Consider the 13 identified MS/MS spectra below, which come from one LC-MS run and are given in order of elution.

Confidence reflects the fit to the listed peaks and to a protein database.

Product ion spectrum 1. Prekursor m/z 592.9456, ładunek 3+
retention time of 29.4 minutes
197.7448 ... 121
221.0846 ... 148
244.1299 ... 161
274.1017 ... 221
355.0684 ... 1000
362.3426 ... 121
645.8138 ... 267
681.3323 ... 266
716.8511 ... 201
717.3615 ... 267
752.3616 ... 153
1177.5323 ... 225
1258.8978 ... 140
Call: GDTAAALEDDNEGDKKK [90%]
Intensity explained: 45%
Cleavages seen: 5 of 16
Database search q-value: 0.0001
Species: Mus musculus
Peak identities:
| m/z | ion |
|---|---|
| 1177.5323 | y10 |
| 645.8138 | y11++ |
| 681.3323 | y12++ |
| 716.8511 | y13++ |
| 752.3616 | y14++ |
| 274.1017 | b3 |
| 244.1299 | int DK |

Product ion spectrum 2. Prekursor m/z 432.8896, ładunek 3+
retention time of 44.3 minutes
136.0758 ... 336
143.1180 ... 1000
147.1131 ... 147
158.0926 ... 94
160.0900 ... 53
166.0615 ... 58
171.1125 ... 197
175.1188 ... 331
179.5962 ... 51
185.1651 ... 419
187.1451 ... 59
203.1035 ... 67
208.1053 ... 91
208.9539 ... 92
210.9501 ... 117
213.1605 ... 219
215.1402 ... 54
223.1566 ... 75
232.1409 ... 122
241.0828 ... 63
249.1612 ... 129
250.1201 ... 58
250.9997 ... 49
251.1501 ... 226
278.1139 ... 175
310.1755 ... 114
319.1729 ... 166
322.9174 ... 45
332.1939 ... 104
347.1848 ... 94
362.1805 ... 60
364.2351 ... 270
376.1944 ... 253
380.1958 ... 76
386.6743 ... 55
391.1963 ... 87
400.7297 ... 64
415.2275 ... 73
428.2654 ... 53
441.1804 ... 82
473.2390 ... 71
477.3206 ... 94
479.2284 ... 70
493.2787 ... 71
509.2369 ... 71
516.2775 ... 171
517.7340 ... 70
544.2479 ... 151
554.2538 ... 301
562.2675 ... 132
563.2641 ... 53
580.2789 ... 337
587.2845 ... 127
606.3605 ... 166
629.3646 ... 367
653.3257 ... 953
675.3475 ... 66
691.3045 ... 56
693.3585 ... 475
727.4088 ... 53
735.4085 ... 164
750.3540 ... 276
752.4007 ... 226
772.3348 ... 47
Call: IIHLEEEGGSGR [99%]
Intensity explained: 24%
Cleavages seen: 8 of 11
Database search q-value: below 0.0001
Species: Mus musculus
Peak identities:
| m/z | ion |
|---|---|
| 175.1188 | y1 |
| 232.1409 | y2 |
| 319.1729 | y3 |
| 160.0900 | y3++ |
| 376.1944 | y4 |
| 562.2675 | y6 |
| 691.3045 | y7 |
| 364.2351 | b3 |
| 477.3206 | b4 |
| 606.3605 | b5 |
| 735.4085 | b6 |
| 158.0926 | y1-NH3 |
| 179.5962 | y4-H2O++ |
| 208.1053 | y5-H2O++ |
| 544.2479 | y6-H2O |
| 362.1805 | int HLE-H2O |
| 380.1958 | int HLE |
| 493.2787 | int IHLE |
| 509.2369 | int HLEE |

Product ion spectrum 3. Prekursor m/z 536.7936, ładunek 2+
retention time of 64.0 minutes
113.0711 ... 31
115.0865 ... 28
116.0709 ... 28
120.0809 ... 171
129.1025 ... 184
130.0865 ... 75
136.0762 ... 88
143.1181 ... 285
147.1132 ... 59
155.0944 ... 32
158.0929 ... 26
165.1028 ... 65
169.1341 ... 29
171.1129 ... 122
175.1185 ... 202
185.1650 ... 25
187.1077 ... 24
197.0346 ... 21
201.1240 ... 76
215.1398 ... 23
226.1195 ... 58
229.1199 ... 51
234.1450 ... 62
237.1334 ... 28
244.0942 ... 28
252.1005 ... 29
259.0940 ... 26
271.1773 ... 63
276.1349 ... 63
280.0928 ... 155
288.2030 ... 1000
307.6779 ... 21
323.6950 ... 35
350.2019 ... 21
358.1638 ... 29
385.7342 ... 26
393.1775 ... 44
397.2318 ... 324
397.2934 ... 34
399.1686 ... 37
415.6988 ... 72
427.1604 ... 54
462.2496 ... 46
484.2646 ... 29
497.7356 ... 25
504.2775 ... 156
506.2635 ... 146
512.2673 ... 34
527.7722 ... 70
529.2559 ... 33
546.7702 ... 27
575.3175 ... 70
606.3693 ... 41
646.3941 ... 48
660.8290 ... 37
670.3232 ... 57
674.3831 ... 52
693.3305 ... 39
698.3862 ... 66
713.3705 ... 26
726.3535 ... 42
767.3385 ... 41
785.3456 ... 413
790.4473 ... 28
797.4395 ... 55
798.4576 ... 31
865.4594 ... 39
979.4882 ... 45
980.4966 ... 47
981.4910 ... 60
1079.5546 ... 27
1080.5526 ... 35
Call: FQVHVDISK [90%]
Intensity explained: 15%
Cleavages seen: 7 of 8
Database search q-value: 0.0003
Species: Mus musculus
Peak identities:
| m/z | ion |
|---|---|
| 147.1132 | y1 |
| 234.1450 | y2 |
| 462.2496 | y4 |
| 698.3862 | y6 |
| 797.4395 | y7 |
| 276.1349 | b2 |
| 512.2673 | b4 |
| 726.3535 | b6 |
| 129.1025 | y1-H2O |
| 130.0865 | y1-NH3 |
| 484.2646 | a4 |
| 120.0809 | imm F |

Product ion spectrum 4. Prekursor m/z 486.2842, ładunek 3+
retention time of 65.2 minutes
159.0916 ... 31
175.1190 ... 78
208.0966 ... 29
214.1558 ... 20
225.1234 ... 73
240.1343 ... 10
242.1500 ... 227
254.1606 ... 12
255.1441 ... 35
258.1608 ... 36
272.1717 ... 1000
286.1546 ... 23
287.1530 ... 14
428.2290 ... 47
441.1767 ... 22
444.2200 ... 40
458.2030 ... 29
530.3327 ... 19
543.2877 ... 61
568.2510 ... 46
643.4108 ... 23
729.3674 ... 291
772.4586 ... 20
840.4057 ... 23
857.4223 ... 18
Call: KEVAEKELELLR [90%]
Intensity explained: 7%
Cleavages seen: 4 of 11
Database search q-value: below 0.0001
Species: Mus musculus
Peak identities:
| m/z | ion |
|---|---|
| 175.1190 | y1 |
| 530.3327 | y4 |
| 643.4108 | y5 |
| 772.4586 | y6 |
| 240.1343 | b2-H2O |
Probable second peptide in the scan: IQWVGDPR (2+), giving b2 242.1500, y2 272.1717, b3 428.2290, y4 444.2200, y5 543.2877, y6 729.3674, y7 857.4223

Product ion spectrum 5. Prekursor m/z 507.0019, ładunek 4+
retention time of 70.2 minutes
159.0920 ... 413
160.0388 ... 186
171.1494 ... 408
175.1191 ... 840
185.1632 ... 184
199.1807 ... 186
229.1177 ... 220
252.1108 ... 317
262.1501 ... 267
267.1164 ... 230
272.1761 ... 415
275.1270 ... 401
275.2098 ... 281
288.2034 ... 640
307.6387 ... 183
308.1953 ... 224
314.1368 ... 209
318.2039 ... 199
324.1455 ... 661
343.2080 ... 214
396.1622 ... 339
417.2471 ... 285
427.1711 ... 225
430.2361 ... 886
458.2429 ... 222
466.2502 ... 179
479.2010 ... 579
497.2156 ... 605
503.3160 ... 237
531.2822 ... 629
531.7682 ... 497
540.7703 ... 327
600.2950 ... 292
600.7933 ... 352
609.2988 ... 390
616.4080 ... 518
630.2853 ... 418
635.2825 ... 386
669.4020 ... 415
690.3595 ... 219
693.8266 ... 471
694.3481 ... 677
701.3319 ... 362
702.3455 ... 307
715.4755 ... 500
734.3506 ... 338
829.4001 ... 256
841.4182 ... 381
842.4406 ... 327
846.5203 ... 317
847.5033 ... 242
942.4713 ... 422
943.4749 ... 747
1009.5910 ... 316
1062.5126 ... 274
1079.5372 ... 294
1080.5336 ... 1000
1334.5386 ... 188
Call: HNSGTYNNQYMVLDLKK [99%]
Intensity explained: 18%
Cleavages seen: 9 of 16
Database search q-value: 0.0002
Species: Mus musculus
Peak identities:
| m/z | ion |
|---|---|
| 275.2098 | y2 |
| 503.3160 | y4 |
| 616.4080 | y5 |
| 715.4755 | y6 |
| 846.5203 | y7 |
| 1009.5910 | y8 |
| 252.1108 | b2 |
| 396.1622 | b4 |
| 497.2156 | b5 |
| 479.2010 | b5-H2O |

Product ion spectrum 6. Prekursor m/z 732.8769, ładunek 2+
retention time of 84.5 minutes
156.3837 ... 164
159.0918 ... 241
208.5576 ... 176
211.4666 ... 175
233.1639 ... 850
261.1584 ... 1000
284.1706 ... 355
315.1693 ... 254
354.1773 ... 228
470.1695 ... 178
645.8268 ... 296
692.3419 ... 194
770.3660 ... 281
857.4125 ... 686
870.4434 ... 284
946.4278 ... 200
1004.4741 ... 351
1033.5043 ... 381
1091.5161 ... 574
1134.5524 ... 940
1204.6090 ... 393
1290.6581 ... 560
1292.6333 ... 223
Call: LFLSFSGSDVQHK [99%]
Intensity explained: 50%
Cleavages seen: 6 of 12
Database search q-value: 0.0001
Species: Mus musculus
Peak identities:
| m/z | ion |
|---|---|
| 284.1706 | y2 |
| 770.3660 | y7 |
| 857.4125 | y8 |
| 1004.4741 | y9 |
| 1091.5161 | y10 |
| 1204.6090 | y11 |
| 261.1584 | b2 |
| 233.1639 | a2 |

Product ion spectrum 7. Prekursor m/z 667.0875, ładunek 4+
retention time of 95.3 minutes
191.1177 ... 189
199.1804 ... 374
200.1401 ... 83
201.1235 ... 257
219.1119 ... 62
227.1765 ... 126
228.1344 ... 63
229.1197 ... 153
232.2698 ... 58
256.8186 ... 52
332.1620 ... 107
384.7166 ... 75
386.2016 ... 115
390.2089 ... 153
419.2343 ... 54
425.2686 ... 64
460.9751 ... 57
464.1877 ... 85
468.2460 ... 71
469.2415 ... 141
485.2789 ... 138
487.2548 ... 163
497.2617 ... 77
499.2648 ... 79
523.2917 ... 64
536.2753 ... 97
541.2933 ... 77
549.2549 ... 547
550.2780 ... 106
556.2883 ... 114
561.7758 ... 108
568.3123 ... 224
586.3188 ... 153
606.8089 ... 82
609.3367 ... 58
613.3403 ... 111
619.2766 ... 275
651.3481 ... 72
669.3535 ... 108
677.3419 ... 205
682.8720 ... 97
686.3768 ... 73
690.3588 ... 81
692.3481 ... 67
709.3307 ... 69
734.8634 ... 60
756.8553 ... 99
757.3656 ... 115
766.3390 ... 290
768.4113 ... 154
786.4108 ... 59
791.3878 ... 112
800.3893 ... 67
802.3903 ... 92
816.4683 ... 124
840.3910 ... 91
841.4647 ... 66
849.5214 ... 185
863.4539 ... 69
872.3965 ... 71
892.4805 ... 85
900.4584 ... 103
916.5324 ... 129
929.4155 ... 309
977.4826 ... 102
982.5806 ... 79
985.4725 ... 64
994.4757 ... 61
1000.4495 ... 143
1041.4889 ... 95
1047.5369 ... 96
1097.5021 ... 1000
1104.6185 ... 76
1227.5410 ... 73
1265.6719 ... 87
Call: LLPGGHDLLVAHNTWNSYQNM(+15.99)LR [90%]
Intensity explained: 14%
Cleavages seen: 7 of 22
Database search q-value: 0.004
Species: Mus musculus
Peak identities:
| m/z | ion |
|---|---|
| 677.3419 | y5 |
| 840.3910 | y6 |
| 1041.4889 | y8 |
| 1227.5410 | y9 |
| 227.1765 | b2 |
| 690.3588 | b7 |
| 916.5324 | b9 |
| 613.3403 | y5-CH4SO |
| 977.4826 | y8-CH4SO |
| 199.1804 | a2 |

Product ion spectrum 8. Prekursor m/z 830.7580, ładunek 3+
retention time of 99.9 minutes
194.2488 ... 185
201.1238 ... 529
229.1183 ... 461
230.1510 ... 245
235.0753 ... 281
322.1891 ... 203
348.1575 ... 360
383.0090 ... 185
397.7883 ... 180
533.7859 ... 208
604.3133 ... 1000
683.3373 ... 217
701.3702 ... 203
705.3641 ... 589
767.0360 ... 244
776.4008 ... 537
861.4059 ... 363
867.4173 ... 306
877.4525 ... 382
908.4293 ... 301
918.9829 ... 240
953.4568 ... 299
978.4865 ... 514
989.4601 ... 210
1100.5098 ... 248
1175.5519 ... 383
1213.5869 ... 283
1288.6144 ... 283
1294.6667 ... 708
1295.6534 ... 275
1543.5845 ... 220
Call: DLLNGVKPQDVDFATTATPTQMK [90%]
Intensity explained: 47%
Cleavages seen: 7 of 22
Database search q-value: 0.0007
Species: Mus musculus
Peak identities:
| m/z | ion |
|---|---|
| 604.3133 | y5 |
| 705.3641 | y6 |
| 776.4008 | y7 |
| 877.4525 | y8 |
| 978.4865 | y9 |
| 229.1183 | b2 |
| 1294.6667 | b12 |
| 867.4173 | y16-NH3++ |
| 201.1238 | a2 |

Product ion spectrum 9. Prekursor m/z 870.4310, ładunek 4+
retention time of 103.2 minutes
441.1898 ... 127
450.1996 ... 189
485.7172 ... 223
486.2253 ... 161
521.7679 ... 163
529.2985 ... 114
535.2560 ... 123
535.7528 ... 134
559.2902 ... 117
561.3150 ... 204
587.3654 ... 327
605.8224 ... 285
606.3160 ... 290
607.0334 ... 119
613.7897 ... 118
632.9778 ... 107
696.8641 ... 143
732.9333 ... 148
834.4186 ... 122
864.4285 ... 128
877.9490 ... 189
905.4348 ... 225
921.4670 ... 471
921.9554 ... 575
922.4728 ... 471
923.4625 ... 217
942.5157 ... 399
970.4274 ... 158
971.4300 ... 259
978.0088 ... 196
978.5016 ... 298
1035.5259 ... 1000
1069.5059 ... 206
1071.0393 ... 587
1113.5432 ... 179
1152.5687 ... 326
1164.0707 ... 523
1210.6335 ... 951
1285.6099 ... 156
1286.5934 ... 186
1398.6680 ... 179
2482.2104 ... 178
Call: AVTLHDQGTTQWADLSSQFYLREEDIGKNR [90%]
Intensity explained: 37%
Cleavages seen: 9 of 29
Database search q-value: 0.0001
Species: Mus musculus
Peak identities:
| m/z | ion |
|---|---|
| 587.3654 | y5 |
| 696.8641 | y11++ |
| 877.9490 | y14++ |
| 921.4670 | y15++ |
| 978.0088 | y16++ |
| 1035.5259 | y17++ |
| 1071.0393 | y18++ |
| 1164.0707 | y19++ |
| 923.4625 | b9 |
| 1152.5687 | b11 |
| 450.1996 | int SSQF |
Probable second peptide in the scan: HGLEVSEM(+15.99)AVSELPGNPNAVWTVR (3+), giving y4 561.3150, y8 942.5157, b10 1069.5059, y11 1210.6335, b13 1398.6680

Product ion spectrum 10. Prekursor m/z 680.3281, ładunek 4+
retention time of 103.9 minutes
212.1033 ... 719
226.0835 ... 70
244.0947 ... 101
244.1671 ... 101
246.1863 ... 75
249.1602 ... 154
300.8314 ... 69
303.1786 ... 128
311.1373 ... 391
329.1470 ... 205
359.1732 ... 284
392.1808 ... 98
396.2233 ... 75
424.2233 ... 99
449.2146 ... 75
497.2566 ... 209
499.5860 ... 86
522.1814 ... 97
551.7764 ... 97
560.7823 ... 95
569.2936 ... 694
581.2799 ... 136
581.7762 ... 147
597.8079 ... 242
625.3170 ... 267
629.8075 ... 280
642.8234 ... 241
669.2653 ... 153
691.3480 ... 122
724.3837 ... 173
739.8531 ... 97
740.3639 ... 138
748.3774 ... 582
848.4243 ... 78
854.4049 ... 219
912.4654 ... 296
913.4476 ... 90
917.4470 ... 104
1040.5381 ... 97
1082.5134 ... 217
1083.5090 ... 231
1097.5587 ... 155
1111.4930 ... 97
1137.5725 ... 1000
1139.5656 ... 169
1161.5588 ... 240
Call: EAQIFDYNEIPNFPQSTVQGHAGR [90%]
Intensity explained: 63%
Cleavages seen: 10 of 23
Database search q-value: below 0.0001
Peak identities:
| m/z | ion |
|---|---|
| 303.1786 | y3 |
| 497.2566 | y5 |
| 625.3170 | y6 |
| 724.3837 | y7 |
| 912.4654 | y9 |
| 1040.5381 | y10 |
| 1137.5725 | y11 |
| 569.2936 | y11++ |
| 642.8234 | y12++ |
| 748.3774 | y14++ |
| 329.1470 | b3 |
| 560.7823 | y11-NH3++ |
| 739.8531 | y14-NH3++ |
| 917.4470 | y17-H2O++ |
| 311.1373 | b3-H2O |
| 424.2233 | b4-H2O |
| 212.1033 | int PN |
| 226.0835 | int NE-H2O |
| 244.0947 | int NE |
| 359.1732 | int PNF |
| 522.1814 | int DYNE |

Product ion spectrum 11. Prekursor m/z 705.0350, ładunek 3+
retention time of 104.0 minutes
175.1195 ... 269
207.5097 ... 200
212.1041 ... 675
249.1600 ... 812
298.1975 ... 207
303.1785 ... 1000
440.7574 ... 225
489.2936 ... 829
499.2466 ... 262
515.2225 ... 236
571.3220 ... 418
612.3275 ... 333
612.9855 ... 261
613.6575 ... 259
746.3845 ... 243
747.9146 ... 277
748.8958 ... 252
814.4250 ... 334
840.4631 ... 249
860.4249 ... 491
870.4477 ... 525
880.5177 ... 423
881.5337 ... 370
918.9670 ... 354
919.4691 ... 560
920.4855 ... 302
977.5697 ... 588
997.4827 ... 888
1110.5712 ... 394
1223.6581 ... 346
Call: LYPNMTAVLLHNSQLDQR [99%]
Intensity explained: 61%
Cleavages seen: 10 of 17
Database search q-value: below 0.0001
Species: Mus musculus
Peak identities:
| m/z | ion |
|---|---|
| 175.1195 | y1 |
| 303.1785 | y2 |
| 746.3845 | y6 |
| 860.4249 | y7 |
| 997.4827 | y8 |
| 499.2466 | y8++ |
| 1110.5712 | y9 |
| 1223.6581 | y10 |
| 612.3275 | y10++ |
| 747.9146 | y13++ |
| 870.4477 | y15++ |
| 918.9670 | y16++ |
| 612.9855 | y16+++ |
| 249.1600 | a2 |
| 212.1041 | int PN |
| 919.4691 | y16++ isotope |

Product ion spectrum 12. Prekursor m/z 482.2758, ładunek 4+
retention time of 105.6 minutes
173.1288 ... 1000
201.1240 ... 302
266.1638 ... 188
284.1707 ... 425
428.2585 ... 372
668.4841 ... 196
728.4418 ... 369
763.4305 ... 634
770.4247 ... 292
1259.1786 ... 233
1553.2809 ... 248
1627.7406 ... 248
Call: VTSIADRLNVEFALIHK [90%]
Intensity explained: 61%
Cleavages seen: 4 of 16
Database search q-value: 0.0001
Species: Mus musculus
Peak identities:
| m/z | ion |
|---|---|
| 284.1707 | y2 |
| 728.4418 | y6 |
| 763.4305 | y13++ |
| 201.1240 | b2 |
| 173.1288 | a2 |

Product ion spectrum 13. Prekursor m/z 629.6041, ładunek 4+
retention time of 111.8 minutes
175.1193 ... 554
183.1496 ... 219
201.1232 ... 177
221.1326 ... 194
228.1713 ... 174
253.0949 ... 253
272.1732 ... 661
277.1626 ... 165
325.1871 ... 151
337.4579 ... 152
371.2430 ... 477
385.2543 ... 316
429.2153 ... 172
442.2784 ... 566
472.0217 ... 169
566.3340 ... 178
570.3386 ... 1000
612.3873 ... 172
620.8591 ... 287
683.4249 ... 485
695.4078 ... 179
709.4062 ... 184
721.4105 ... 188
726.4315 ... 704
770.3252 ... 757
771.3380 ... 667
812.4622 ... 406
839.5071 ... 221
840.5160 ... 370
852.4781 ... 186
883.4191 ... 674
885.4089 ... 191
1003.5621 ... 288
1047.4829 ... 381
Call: VKPAPLDIKPLSEWEELQAPVR [90%]
Intensity explained: 35%
Cleavages seen: 8 of 21
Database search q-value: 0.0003
Species: Mus musculus
Peak identities:
| m/z | ion |
|---|---|
| 175.1193 | y1 |
| 371.2430 | y3 |
| 442.2784 | y4 |
| 570.3386 | y5 |
| 683.4249 | y6 |
| 812.4622 | y7 |
| 228.1713 | b2 |
| 721.4105 | b7 |
| 852.4781 | b15++ |
| 277.1626 | y5-NH3++ |
Probable second peptide in the scan: DHTTLSDIYLNNIIPR (3+), giving b2 253.0949, y2 272.1732, y3 385.2543, y5 612.3873, y6 726.4315, y7 839.5071, b8 883.4191

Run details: organism=Mus musculus. The proteins were cleaved with trypsin. The instrument in this experiment was Orbitrap Exploris 480; ions were fragmented by HCD.